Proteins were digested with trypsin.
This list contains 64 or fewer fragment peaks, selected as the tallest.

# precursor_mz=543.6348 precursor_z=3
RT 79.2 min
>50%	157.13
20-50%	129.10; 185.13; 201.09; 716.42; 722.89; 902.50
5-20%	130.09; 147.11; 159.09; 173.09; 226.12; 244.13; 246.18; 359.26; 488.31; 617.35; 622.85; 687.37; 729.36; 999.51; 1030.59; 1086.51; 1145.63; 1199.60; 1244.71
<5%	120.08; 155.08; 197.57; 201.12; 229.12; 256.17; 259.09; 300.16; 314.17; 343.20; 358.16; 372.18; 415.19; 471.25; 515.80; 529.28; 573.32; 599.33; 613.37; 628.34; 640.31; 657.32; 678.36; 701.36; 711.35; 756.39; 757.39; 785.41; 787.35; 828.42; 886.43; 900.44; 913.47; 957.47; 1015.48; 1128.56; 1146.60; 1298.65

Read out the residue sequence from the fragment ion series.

The uncharged mass of the precursor at m/z 543.6348 (3+) is 1627.883 Da.

Starting from water plus a proton (19.018), the y series reads from the C-terminus:
y1 147.11: +128.09 = K
y2 246.18: +99.07 = V
y3 359.26: +113.08 = L/I
y4 488.31: +129.05 = E
y5 617.35: +129.04 = E
y6 716.42: +99.07 = V
y7 902.50: +186.08 = W
y8 1030.59: +128.09 = K
y9 1145.63: +115.04 = D
Delta mass, final y ion to intact peptide (MH+): 483.26 = residues not identified by this step

b fragments, read from the N-terminus, starting with one proton (1.007):
b2 185.13: +184.12 = a gap that fits A + L/I (order open)
b3 256.17: +71.04 = A
b ion 913.47: +657.30 = residues not identified by this step

Across the two ladders, b 256.17 to the complement of y 1145.63: 228.10 = a gap that fits D + L/I, or E + V, or M + P, or N + N (order open)

Together the steps give {184.12}A{228.10}DKWVEELVK, with each open stretch written as its mass. Any L could be I.

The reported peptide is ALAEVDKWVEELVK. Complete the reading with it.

184.12: AL, 184.121 by calculation
228.10: EV, 228.111 by calculation
Calculated mass 1627.882 Da; observed 1627.883 Da.

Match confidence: near certain, 99%
Fragment annotation: 129.10 (y1-H2O+), 130.09 (y1-NH3+), 147.11 (y1+), 157.13 (a2+), 159.09 (immonium W), 173.09 (internal AE-CO), 185.13 (b2+), 201.09 (internal AE), 229.12 (internal EV), 244.13 (internal DK), 246.18 (y2+), 256.17 (b3+), 259.09 (internal EE), 300.16 (internal AEV), 314.17 (internal LAE), 343.20 (internal VDK), 358.16 (internal VEE), 359.26 (y3+), 372.18 (internal EEL), 471.25 (internal VEEL), 488.31 (y4+), 515.80 (y8++), 529.28 (internal VDKW), 573.32 (y9++), 599.33 (y5-H2O+), 617.35 (y5+), 622.85 (y10++), 678.36 (y11-H2O++), 687.37 (y11++), 716.42 (y6+), 722.89 (y12++), 902.50 (y7+), 913.47 (b8+), 1030.59 (y8+), 1145.63 (y9+)